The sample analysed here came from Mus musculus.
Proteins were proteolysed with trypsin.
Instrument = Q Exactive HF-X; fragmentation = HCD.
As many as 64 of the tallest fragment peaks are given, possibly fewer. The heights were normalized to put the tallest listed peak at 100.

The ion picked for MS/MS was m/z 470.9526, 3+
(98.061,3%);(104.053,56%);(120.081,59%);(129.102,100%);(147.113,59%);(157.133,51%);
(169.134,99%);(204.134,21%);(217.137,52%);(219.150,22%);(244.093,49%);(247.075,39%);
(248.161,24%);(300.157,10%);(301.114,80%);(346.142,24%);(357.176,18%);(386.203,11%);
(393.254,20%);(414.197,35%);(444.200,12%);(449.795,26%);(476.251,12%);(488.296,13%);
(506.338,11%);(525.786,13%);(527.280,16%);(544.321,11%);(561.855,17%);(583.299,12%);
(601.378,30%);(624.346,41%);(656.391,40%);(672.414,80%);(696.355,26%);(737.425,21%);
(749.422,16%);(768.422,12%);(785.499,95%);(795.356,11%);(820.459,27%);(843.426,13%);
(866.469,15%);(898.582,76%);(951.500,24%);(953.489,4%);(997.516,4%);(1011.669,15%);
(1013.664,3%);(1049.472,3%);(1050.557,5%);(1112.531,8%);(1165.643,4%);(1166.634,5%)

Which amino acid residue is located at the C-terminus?
Lysine [K].

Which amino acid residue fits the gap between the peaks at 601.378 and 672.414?
It works out to 71.036, which fits alanine (A) (residue mass 71.037).

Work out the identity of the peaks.
y1: 147.113
y4: 488.296
y5: 601.378
y6: 672.414
y7: 785.499
y7++: 393.254
y8: 898.582
y8++: 449.795
y9: 1011.669
y9++: 506.338
y12++: 656.391
y10-NH3++: 561.855
a2: 129.102
int. GDQ: 301.114
int. DQI: 357.176
int. GDQI: 414.197

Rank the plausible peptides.
VGDQILLAIRGQK
Conf.: 99%

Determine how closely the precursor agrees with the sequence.
Expected m/z 470.9524; deviation +0.4 ppm.

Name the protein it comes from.
Large ribosomal subunit protein uL14m (Mrpl14, Q9D1I6), residues 69 to 81.

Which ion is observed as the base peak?
That peak, m/z 129.102, is a2: the first 2 residues (VG), charge 1+, minus CO.

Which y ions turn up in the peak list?
y1, y4, y5, y6, y7, y8, y9 and y12.